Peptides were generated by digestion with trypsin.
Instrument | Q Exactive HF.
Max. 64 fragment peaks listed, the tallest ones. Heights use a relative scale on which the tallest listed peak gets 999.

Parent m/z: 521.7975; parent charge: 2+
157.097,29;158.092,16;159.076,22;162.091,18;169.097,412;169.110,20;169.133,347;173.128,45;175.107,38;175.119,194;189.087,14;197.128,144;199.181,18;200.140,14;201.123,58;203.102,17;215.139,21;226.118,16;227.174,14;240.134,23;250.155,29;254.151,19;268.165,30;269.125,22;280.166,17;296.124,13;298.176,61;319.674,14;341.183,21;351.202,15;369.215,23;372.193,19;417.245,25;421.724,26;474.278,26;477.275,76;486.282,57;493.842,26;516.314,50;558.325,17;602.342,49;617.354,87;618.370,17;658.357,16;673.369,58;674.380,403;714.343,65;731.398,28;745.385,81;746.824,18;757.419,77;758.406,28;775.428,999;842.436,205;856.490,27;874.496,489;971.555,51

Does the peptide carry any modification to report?
No reportable modification.

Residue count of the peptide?
10 amino acid residues.

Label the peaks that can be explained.
175.119	y1
417.245	y3
516.314	y4
617.354	y5
674.380	y6
775.428	y7
874.496	y8
971.555	y9
486.282	y9++
169.097	b2
268.165	b3
369.215	b4
158.092	y1-NH3
757.419	y7-H2O
758.406	y7-NH3
856.490	y8-H2O
477.275	y9-H2O++
250.155	b3-H2O
351.202	b4-H2O
159.076	internal TG
169.133	internal PV-CO
173.128	internal VT-CO
197.128	internal PV
201.123	internal VT
280.166	internal PVT-H2O
298.176	internal PVT

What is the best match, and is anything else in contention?
1. APVTGTVIER (0.99)

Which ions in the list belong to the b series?
b2, b3 and b4.

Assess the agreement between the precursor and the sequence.
The expected m/z is 521.7982, making the error -1.4 ppm.

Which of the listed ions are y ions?
y1, y3, y4, y5, y6, y7, y8 and y9.